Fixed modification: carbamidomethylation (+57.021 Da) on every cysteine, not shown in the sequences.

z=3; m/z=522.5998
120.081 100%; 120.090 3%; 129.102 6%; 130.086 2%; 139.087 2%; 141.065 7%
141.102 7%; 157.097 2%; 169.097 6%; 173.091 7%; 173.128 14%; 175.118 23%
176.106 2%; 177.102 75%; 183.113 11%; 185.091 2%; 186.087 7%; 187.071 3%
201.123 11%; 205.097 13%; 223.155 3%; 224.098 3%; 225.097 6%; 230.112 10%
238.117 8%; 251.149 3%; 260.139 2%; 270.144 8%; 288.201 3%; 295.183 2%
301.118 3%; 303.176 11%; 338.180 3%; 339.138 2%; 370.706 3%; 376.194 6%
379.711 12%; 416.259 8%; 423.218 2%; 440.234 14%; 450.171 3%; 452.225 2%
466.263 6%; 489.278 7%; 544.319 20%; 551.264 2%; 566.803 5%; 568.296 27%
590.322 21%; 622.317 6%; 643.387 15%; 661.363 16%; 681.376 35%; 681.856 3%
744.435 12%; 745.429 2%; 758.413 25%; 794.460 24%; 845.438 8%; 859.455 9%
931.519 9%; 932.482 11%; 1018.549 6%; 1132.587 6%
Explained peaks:
- 175.118: y1
- 303.176: y2
- 440.234: y3
- 568.296: y4
- 681.376: y5
- 794.460: y6
- 931.519: y7
- 466.263: y7^2
- 1018.549: y8
- 1132.587: y9
- 566.803: y9^2
- 205.097: b2
- 551.264: y4-NH3
- 622.317: y10-NH3^2
- 177.102: a2
- 223.155: internal HL-CO
- 225.097: internal SH
- 230.112: internal TQ
- 251.149: internal HL
- 338.180: internal SHL
- 339.138: internal NSH
- 452.225: internal NSHL
- 120.081: Imm-F
Likeliest peptide: GFTQNSHLIQHQR
Probability: 0.99
PTMs: none | Calculated monoisotopic mass: 1564.7859 Da | Share of listed intensity explained: 56% | Bonds covered: 10 of 12 | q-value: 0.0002 | Organism: Mus musculus | Stretches of unproven order: G1-F2, T3-Q4

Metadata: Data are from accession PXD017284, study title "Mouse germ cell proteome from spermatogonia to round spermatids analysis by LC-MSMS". Sampled organism(s): Mus musculus. Recorded for this sample: material: male germ cells; fraction: fraction 4. Protease: trypsin. Run on Q Exactive HF, fragmented with HCD.